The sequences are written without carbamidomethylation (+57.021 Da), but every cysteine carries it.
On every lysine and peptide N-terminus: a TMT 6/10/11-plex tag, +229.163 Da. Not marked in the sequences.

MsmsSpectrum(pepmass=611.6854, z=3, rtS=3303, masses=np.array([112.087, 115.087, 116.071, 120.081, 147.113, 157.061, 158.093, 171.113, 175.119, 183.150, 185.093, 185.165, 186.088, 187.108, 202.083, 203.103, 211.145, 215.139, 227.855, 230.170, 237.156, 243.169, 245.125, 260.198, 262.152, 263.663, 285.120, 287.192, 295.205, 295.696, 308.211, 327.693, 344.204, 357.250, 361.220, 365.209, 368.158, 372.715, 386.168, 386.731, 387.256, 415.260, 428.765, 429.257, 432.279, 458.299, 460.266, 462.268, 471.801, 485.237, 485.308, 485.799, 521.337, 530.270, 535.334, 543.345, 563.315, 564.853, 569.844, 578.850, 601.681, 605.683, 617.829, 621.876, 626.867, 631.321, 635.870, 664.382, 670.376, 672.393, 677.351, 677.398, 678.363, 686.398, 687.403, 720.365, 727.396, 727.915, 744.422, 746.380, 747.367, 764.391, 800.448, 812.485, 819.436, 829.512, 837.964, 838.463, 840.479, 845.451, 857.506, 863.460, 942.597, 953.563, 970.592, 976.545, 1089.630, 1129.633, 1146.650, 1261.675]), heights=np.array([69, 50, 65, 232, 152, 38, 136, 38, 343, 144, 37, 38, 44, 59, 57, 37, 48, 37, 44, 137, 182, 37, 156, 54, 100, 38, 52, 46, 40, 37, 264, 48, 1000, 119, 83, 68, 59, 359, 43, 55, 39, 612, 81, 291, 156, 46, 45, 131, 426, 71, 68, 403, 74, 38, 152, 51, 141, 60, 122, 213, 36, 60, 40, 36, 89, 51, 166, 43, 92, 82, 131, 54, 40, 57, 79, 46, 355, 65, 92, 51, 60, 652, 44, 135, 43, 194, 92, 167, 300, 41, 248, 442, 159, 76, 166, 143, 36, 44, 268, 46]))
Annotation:
ion	m/z
y1+	175.119
y2+	262.152
y3+	361.220
y4+	462.268
y5+	563.315
y7+	764.391
y8+	863.460
y9+	976.545
y10+	1089.630
y11+	1146.650
y12+	1261.675
b2++	237.156
b4+	687.403
b4++	344.204
b5+	744.422
b5++	372.715
b6+	857.506
b6++	429.257
b7+	970.592
b7++	485.799
b8++	535.334
b9++	578.850
b10++	635.870
b11++	686.398
y1-NH3+	158.093
y2-NH3+	245.125
y7-H2O+	746.380
y7-NH3+	747.367
y8-H2O+	845.451
y11-NH3+	1129.633
b4-NH3+	670.376
b5-NH3+	727.396
b6-NH3+	840.479
b7-NH3+	953.563
b9-H2O++	569.844
b10-H2O++	626.867
b12-H2O++	727.915
a6+	829.512
a7+	942.597
precursor-H2O+++	605.683
internal-GL	171.113
internal-TT-H2O	185.093
internal-VS	187.108
internal-SN	202.083
internal-TT	203.103
R-NH3 immonium	112.087
tag ion	230.170
ID: SRVDGLIVSNTTVSR
How sure: secure
Theoretical neutral mass: 1832.0319 Da; Mass error: +1.4 ppm; Cleavages seen: 13 of 14; Protein match: Dihydroorotate dehydrogenase (quinone), mitochondrial (Dhod, P32748); Species: Drosophila melanogaster; Observed mass: 1832.034 Da

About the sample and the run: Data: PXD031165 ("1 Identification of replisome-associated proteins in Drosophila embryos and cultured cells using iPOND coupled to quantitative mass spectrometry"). Derived from Drosophila melanogaster. Experimental condition: extract: iPOND streptavidin pull-down of EdU-labelled nascent chromatin; multiplexed conditions: EdU pulse and thymidine chase replicates. Digested with trypsin. Fragmentation type: HCD.